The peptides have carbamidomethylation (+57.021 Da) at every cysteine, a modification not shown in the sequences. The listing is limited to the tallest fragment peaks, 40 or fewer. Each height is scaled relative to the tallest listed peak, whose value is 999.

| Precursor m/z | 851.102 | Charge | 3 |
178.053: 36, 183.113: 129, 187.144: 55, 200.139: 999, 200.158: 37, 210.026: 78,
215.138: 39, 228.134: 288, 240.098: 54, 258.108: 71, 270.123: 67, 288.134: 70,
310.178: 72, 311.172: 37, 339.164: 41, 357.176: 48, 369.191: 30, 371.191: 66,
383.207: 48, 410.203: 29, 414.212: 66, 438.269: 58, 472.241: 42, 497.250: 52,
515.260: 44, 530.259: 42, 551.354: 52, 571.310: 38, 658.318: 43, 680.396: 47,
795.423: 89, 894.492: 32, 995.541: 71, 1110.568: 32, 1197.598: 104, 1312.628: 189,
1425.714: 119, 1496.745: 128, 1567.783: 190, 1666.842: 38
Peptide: NIWTIEQVAALDSDTVDELKYK
Confidence in the match: confident
Alternative assignments: none
Modifications: none
Bond coverage: 17 of 21
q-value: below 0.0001
Source protein: Uncharacterized protein (LtaPh_0100600, A0A640K7S3)
Observed mass: 2550.284 Da
Order not shown by the fragments: N1-I2, I5-Q7, Y21-K22
Ion assignments: 187.144 [TI-CO internal]; 200.139 [a(2)]; 215.138 [TI internal]; 228.134 [b(2)]; 240.098 [EQ-H2O internal]; 258.108 [EQ internal]; 270.123 [WT-H2O internal]; 288.134 [WT internal]; 310.178 [y(2)]; 339.164 [EQV-H2O internal]; 357.176 [EQV internal]; 371.191 [IEQ internal]; 414.212 [b(3)]; 438.269 [y(3)]; 472.241 [TIEQ internal]; 497.250 [b(4)-H2O]; 515.260 [b(4)]; 530.259 [WTIE internal]; 551.354 [y(4)]; 680.396 [y(5)]; 795.423 [y(6)]; 894.492 [y(7)]; 995.541 [y(8)]; 1110.568 [y(9)]; 1197.598 [y(10)]; 1312.628 [y(11)]; 1425.714 [y(12)]; 1496.745 [y(13)]; 1567.783 [y(14)]; 1666.842 [y(15)]

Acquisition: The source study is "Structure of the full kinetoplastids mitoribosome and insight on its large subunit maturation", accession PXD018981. The study's record names Leishmania tarentolae and Trypanosoma cruzi cruzi. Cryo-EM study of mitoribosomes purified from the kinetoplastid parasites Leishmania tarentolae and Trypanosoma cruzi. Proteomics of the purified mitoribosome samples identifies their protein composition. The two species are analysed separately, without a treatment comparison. Digested with trypsin. Fragmentation by HCD; spectra measured on Q Exactive.